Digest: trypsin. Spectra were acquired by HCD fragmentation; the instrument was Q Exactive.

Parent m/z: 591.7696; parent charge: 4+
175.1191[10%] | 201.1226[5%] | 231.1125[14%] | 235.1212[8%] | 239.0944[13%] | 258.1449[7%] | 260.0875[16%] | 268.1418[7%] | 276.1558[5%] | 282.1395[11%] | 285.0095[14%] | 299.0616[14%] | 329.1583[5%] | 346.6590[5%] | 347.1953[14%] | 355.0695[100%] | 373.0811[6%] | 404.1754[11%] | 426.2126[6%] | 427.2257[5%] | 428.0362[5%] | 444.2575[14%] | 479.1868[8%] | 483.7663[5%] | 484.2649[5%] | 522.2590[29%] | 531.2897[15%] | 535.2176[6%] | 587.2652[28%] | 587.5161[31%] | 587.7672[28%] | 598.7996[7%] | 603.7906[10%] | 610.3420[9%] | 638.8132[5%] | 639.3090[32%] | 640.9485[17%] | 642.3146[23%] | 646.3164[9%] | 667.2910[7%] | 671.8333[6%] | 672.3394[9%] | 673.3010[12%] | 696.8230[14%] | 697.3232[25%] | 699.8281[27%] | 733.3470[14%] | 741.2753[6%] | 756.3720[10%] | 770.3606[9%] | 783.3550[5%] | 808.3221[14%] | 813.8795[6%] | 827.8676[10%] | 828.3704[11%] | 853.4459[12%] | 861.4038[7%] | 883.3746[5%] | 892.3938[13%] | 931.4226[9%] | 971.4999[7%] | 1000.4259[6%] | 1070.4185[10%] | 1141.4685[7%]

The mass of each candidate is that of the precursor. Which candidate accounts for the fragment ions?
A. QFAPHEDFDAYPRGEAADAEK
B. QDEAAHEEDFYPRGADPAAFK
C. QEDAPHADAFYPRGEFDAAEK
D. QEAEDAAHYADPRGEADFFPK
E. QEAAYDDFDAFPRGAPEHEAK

QFAPHEDFDAYPRGEAADAEK, choice A.

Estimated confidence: 99%
Fragment assignments: {"639.3090": "y12 2+", "587.5161": "precursor-NH3 4+", "522.2590": "y10 2+", "587.2652": "precursor-H2O 4+", "587.7672": "precursor-NH3 4+ 13C", "640.9485": "y17 3+", "696.8230": "y13 2+", "808.3221": "b7-NH3", "347.1953": "y3", "733.3470": "y7", "892.3938": "y16 2+", "673.3010": "b18 3+", "404.1754": "b7-H2O 2+", "828.3704": "y15 2+ 13C", "282.1395": "b5-H2O 2+", "603.7906": "y11 2+", "1070.4185": "b9-NH3", "827.8676": "y15 2+", "770.3606": "y14 2+", "235.1212": "int(PH)", "479.1868": "int(PHED)", "258.1449": "y2-H2O", "1141.4685": "b10-NH3", "426.2126": "b4-H2O", "1000.4259": "b18-H2O 2+", "535.2176": "b9-H2O 2+", "329.1583": "b3-H2O", "346.6590": "b6-H2O 2+", "276.1558": "y2", "883.3746": "y16-H2O 2+"}